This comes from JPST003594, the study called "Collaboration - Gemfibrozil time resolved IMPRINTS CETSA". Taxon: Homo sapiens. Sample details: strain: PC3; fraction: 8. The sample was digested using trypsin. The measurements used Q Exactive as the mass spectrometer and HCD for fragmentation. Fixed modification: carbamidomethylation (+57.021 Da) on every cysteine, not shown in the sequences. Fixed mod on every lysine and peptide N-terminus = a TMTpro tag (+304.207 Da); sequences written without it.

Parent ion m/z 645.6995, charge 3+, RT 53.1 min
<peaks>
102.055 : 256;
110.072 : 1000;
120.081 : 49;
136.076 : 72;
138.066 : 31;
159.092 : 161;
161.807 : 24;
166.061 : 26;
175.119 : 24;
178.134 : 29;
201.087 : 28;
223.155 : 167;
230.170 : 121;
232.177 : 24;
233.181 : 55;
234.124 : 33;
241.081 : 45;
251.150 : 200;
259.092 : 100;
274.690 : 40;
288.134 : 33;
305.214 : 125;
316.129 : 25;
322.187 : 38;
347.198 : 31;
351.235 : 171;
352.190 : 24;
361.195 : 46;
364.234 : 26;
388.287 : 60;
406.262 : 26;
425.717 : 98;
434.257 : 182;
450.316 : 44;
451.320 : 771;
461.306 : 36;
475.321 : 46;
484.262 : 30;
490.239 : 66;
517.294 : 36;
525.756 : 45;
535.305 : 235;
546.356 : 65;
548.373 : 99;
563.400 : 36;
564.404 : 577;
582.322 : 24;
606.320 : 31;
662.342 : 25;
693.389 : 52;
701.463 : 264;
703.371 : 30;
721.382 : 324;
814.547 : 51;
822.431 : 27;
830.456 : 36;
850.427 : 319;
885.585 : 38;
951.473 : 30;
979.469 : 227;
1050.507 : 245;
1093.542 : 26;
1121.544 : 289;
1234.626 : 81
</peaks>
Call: ETWEEAALHLK - near certain
Modifications: only the fixed ones
Monoisotopic mass: 1934.0759 Da
Precursor mass error: +0.4 ppm
Share of listed intensity explained: 82%
Backbone bonds with an ion: 10 of 10
Protein: Nucleotide triphosphate diphosphatase NUDT15 (NUDT15, Q9NV35)
Residues: 63-73
Labelled peaks:
ion	m/z
immonium E	102.055
immonium H	110.072
immonium W	159.092
internal-EA	201.087
internal-LH-CO	223.155
internal-EE-H2O	241.081
internal-LH	251.150
internal-EE	259.092
internal-TW	288.134
intact tag	305.214
internal-WE	316.129
internal-ALH	322.187
y3^2+	351.235
internal-LHL	364.234
a1	406.262
b1	434.257
y1	451.320
b2-H2O	517.294
b2	535.305
y2	564.404
a3	693.389
y3	701.463
b3-H2O	703.371
b3	721.382
y4	814.547
a4	822.431
b4	850.427
y5	885.585
a5	951.473
b5	979.469
b6	1050.507
a7	1093.542
b7	1121.544
b8	1234.626